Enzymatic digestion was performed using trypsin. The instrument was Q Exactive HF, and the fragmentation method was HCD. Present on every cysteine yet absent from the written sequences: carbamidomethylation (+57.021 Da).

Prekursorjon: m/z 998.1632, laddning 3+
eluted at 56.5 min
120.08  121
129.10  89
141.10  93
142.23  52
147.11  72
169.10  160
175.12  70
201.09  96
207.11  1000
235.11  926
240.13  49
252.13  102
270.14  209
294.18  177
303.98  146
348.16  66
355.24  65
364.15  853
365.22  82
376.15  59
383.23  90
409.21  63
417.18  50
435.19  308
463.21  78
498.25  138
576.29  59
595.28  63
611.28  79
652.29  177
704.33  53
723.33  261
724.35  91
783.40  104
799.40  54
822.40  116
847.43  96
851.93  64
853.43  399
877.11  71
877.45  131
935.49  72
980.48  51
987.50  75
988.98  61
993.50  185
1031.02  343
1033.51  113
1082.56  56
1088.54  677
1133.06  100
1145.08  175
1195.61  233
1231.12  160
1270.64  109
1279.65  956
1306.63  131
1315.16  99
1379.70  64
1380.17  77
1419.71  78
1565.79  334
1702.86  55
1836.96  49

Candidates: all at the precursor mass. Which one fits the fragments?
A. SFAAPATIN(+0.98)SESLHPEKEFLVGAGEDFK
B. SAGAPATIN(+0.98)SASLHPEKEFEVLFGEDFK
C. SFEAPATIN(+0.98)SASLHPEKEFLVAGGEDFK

C, that is, SFEAPATIN(+0.98)SASLHPEKEFLVAGGEDFK. b and y ions matched in the spectrum: 14 for A, 5 for B and 26 for C.

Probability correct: 99%
Peak identities: Imm-F at 120.08; y1-H2O at 129.10; int. AP-CO at 141.10; y1 at 147.11; int. AP at 169.10; int. EA at 201.09; a2 at 207.11; b2 at 235.11; int. APA at 240.13; int. PAT-H2O at 252.13; int. PAT at 270.14; y2 at 294.18; int. FEA at 348.16; b3 at 364.15; int. PATI at 383.23; y3 at 409.21; b4-H2O at 417.18; b4 at 435.19; int. PATIN(+0.98) at 498.25; y5 at 595.28; y6 at 652.29; b7 at 704.33; y7 at 723.33; y14²⁺ at 783.40; b8-H2O at 799.40; y8 at 822.40; y15²⁺ at 851.93; y25³⁺ at 877.11; y25³⁺ M+1 at 877.45; y9 at 935.49; y18²⁺ at 987.50; y19²⁺ at 1031.02; y10 at 1082.56; y20²⁺ at 1088.54; y21²⁺ at 1145.08; y22²⁺ at 1195.61; y23²⁺ at 1231.12; y24-H2O²⁺ at 1270.64; y24²⁺ at 1279.65; y25-NH3²⁺ at 1306.63; y25²⁺ at 1315.16; y26²⁺ at 1379.70; y14 at 1565.79; y15 at 1702.86